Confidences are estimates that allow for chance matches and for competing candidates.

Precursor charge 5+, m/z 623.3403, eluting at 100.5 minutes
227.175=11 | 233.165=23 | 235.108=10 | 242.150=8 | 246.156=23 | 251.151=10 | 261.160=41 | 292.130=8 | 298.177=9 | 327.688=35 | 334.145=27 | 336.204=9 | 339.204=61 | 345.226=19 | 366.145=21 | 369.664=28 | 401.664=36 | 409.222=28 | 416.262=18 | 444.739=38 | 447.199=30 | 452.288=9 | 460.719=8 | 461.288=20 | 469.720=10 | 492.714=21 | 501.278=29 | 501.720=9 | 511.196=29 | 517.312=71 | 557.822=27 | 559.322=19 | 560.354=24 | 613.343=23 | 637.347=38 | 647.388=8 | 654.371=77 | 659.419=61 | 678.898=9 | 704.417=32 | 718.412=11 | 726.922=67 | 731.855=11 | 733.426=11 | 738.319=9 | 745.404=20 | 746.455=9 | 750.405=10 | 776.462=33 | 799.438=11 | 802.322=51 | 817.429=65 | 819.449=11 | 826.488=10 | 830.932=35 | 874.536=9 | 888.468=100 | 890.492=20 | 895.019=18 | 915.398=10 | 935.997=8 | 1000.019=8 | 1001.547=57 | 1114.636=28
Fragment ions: 246.16 is y2; 345.23 is y3; 416.26 is y4; 517.31 is y5; 654.37 is y6; 327.69 is y6++; 817.43 is y7; 409.22 is y7++; 888.47 is y8; 444.74 is y8++; 1001.55 is y9; 501.28 is y9++; 1114.64 is y10; 557.82 is y10++; 726.92 is y13++; 776.46 is y14++; 704.42 is y19+++; 733.43 is y20+++; 511.20 is b4; 366.15 is b6++; 802.32 is b7; 401.66 is b7++; 915.40 is b8; 501.72 is b9++; 731.86 is b13++; 830.93 is b15++; 936.00 is b17++; 1000.02 is b18++; 637.35 is y6-NH3; 613.34 is y11-NH3++; 718.41 is y13-NH3++; 447.20 is b4-CH4SO; 738.32 is b7-CH4SO; 492.71 is b9-H2O++; 227.18 is int IL; 235.11 is int AY; 242.15 is int LQ; 251.15 is int LH; 292.13 is int YGA; 298.18 is int LSP; 336.20 is int HVV; 339.20 is int PLQ; 452.29 is int PLQL; 461.29 is int PILH; 560.35 is int PILHV; 659.42 is int PILHVV
Interpretation: M(+15.99)PEHYGALSPILHVVPLQLLAYHTAVAR (99%)
Calculated mass: 3111.6692 Da
Precursor error: -1.3 ppm
Matched intensity: 82%
Bond coverage: 18 of 27
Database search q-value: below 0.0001
Source protein: Glutamine--fructose-6-phosphate aminotransferase [isomerizing] (glmS, Q1DF02)
Species: Myxococcus xanthus
Stretches of unproven order: M1-H4, Y5-G6, P10-H13, P16-L17, A27-R28

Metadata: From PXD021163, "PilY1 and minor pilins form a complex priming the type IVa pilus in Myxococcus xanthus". Species sampled: Myxococcus xanthus DK 1622. Conditions of this sample: strain: DK1622 derivative. Proteolysis: trypsin. Data were collected on Q Exactive.